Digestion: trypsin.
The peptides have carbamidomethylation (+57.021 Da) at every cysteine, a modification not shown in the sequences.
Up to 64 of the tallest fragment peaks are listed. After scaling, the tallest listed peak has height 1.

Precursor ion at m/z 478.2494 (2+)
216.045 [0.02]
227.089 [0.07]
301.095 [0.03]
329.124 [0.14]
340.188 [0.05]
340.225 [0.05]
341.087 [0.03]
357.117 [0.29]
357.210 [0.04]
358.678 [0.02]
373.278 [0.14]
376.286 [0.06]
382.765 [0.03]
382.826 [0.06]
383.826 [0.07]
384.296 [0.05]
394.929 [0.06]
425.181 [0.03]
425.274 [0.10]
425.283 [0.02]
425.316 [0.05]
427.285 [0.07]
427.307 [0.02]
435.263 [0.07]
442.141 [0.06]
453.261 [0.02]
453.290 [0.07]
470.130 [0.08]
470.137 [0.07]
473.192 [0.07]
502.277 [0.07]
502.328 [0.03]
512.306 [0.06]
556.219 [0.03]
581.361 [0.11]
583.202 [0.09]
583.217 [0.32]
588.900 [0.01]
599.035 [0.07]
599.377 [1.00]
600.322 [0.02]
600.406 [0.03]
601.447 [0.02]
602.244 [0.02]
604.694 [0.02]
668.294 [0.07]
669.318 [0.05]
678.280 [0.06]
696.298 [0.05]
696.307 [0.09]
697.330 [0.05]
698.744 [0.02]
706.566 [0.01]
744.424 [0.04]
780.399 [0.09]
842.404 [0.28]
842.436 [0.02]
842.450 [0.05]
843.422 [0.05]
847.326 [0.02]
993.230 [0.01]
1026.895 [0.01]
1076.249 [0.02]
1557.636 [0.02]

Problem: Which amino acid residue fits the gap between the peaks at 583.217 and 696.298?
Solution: Spacing 113.081 -> leucine or isoleucine (L/I), residue mass 113.084.

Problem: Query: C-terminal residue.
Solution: K = lysine.

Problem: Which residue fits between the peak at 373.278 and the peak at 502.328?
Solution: The observed gap, 129.050, agrees with the residue mass of glutamate (E), 129.043.

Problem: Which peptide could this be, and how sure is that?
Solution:
* IY[Phospho]PELLK (confidence 99%)

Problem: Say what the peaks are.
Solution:
599.377  y5
583.217  b4
357.117  b2
842.404  y6
329.124  a2
373.278  y3
581.361  y5-H2O
470.130  internal Y[Phospho]PE
678.280  b5-H2O
696.298  b5
340.188  internal PEL
341.087  internal Y[Phospho]P
502.328  y4

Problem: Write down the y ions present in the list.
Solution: y3, y4, y5 and y6.